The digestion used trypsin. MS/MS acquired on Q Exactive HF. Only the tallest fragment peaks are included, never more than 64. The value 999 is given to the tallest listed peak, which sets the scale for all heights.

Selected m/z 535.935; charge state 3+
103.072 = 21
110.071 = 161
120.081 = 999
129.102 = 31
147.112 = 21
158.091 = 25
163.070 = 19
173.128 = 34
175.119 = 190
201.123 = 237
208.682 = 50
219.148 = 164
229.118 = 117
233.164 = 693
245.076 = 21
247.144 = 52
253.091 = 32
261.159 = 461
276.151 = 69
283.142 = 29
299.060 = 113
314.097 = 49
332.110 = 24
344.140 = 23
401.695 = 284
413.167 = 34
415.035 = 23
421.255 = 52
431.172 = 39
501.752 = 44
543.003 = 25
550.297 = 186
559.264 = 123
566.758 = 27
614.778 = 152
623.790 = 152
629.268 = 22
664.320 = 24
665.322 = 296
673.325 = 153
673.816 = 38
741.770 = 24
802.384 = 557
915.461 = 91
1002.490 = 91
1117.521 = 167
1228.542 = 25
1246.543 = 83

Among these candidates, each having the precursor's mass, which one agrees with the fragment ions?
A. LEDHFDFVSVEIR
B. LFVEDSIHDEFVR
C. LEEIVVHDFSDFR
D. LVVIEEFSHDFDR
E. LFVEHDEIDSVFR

B (LFVEDSIHDEFVR). The b and y ion matches total 1 for A, 14 for B, 1 for C, 1 for D and 7 for E.

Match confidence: 0.99
Peak labels:
  110.07 imm H
  120.08 imm F
  158.09 y1-NH3
  173.13 int SI-CO
  175.12 y1
  201.12 int SI
  219.15 int FV-CO
  229.12 int VE
  233.16 a2
  245.08 int ED
  247.14 int FV
  253.09 int HD
  261.16 b2
  314.10 int EDS-H2O
  332.11 int EDS
  401.70 y6(2+)
  421.26 y3
  501.75 y8(2+)
  550.30 y4
  559.26 y9(2+)
  614.78 y10-H2O(2+)
  623.79 y10(2+)
  664.32 y11-H2O(2+)
  665.32 y5
  673.33 y11(2+)
  802.38 y6
  915.46 y7
  1002.49 y8
  1117.52 y9
  1228.54 y10-H2O